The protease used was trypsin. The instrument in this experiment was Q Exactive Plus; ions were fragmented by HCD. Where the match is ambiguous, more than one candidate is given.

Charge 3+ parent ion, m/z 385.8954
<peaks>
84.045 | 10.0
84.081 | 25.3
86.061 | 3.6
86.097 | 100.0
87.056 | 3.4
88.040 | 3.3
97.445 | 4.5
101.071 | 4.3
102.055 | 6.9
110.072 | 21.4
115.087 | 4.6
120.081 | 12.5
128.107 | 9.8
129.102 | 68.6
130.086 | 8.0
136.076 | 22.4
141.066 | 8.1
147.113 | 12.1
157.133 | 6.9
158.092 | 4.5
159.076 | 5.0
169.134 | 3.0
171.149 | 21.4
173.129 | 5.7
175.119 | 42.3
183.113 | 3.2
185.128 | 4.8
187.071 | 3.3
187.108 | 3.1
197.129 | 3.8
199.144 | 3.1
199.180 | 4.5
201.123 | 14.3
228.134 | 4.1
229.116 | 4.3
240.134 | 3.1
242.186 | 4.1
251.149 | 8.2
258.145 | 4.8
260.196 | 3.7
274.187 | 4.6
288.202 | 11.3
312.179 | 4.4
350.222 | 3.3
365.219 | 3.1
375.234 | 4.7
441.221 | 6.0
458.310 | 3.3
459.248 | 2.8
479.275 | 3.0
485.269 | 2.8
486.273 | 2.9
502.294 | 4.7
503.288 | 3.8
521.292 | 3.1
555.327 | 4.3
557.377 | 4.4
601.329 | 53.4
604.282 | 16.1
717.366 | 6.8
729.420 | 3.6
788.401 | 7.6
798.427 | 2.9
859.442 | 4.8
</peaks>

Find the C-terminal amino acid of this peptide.
Arginine, R.

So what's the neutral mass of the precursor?
Taking the proton mass 1.00728 off the m/z and then multiplying by 3 gives 1154.664 Da.

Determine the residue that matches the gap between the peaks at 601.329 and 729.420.
The observed gap, 128.091, agrees with the residue mass of lysine (K), 128.095.

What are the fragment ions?
175.12: y1 | 375.23: y3 | 601.33: y5 | 729.42: y6 | 365.22: y6²⁺ | 479.28: y8²⁺ | 199.14: b2 | 158.09: y1-NH3 | 486.27: y4-H2O | 171.15: a2 | 84.05: imm(E-H2O) | 84.08: imm(K-NH3) | 86.10: imm(L/I) | 88.04: imm(D) | 102.06: imm(E)

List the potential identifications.
VVDLKPELSR - 95%
Probably co-isolated: ADLAAIYHER (3+), giving 187.07: b2 | 441.22: y3 | 604.28: y4 | 717.37: y5 | 788.40: y6 | 859.44: y7